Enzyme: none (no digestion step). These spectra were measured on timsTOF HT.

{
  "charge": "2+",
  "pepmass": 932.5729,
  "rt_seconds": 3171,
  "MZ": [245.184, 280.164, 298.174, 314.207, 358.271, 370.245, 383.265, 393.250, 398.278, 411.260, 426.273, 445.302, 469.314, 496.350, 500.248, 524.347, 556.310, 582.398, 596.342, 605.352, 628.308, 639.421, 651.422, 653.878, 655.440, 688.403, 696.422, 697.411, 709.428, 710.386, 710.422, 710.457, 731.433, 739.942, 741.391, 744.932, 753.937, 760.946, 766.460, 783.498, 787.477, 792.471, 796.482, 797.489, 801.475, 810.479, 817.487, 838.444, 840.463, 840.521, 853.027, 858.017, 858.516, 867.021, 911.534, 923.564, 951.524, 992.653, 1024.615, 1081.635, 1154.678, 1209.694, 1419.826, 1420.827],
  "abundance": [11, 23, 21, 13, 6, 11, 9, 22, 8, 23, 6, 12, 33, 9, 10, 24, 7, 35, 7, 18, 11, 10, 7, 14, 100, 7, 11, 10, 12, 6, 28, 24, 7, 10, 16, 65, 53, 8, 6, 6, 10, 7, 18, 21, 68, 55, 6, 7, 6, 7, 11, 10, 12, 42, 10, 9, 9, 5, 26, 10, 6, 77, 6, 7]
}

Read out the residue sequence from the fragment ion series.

Precursor m/z = 932.5729, charge = 2+, neutral mass = 1863.131 Da.

y ladder, starting at 19.018 for water plus a proton, read from the C-terminus:
y2 245.184: +226.166 = a mass that would fit L/I + L/I
y3 358.271: +113.087 = L/I
y4 445.302: +87.031 = S
y6 655.440: +210.138 = possibly L/I + P (order not shown)
y7 783.498: +128.058 = Q
y8 840.521: +57.023 = G
y? 1154.678: +314.157 = possibly K + W, or Q + W (order not shown)
Delta (MH+ - last y): 709.46 = residues left unassigned

b-ion ladder, read starting at the N-terminus, from a single proton (1.007):
b? 370.245: +369.238 = residues left unassigned
b? 469.314: +99.069 = V
b? 582.398: +113.084 = L/I
b? 639.421: +57.023 = G
b? 710.457: +71.036 = A
b? 797.489: +87.032 = S
b? 911.534: +114.045 = a mass that would fit N, or G + G
b? 1024.615: +113.081 = L/I
b? 1081.635: +57.020 = G
b? 1209.694: +128.059 = Q
b? 1419.826: +210.132 = possibly L/I + P (order not shown)

Result: [369.238 Da]VLGAS[114.045 Da]LGQ[210.132 Da]SL[226.166 Da], incomplete where a mass is shown. I and L are not distinguished.

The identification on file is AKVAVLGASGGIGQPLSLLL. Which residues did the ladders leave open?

AKVA weighs 369.238, for the gap of 369.238.
GG weighs 114.043, for the gap of 114.045.
PL weighs 210.137, for the gap of 210.132.
LL weighs 226.168, for the gap of 226.166.
Total: 1863.119 Da calculated, 1863.131 Da from the precursor.

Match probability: 99%
Ion assignments: 245.184 [y2], 358.271 [y3], 445.302 [y4], 655.440 [y6], 783.498 [y7], 840.521 [y8], 1154.678 [y12], 370.245 [b4], 469.314 [b5], 582.398 [b6], 639.421 [b7], 710.457 [b8], 797.489 [b9], 911.534 [b11], 1024.615 [b12], 1081.635 [b13], 1209.694 [b14], 605.352 [b14²⁺], 653.878 [b15²⁺], 1419.826 [b16], 710.422 [b16²⁺], 753.937 [b17²⁺], 810.479 [b18²⁺], 867.021 [b19²⁺], 596.342 [b14-H2O²⁺], 744.932 [b17-H2O²⁺], 801.475 [b18-H2O²⁺], 858.017 [b19-H2O²⁺], 923.564 [p-H2O²⁺], 280.164 [internal PLS-H2O], 298.174 [internal PLS], 314.207 [internal LSL], 383.265 [internal VAVL], 398.278 [internal KVAV], 411.260 [internal PLSL], 524.347 [internal PLSLL], 858.516 [b19-H2O²⁺ 13C], 1420.827 [b16 13C]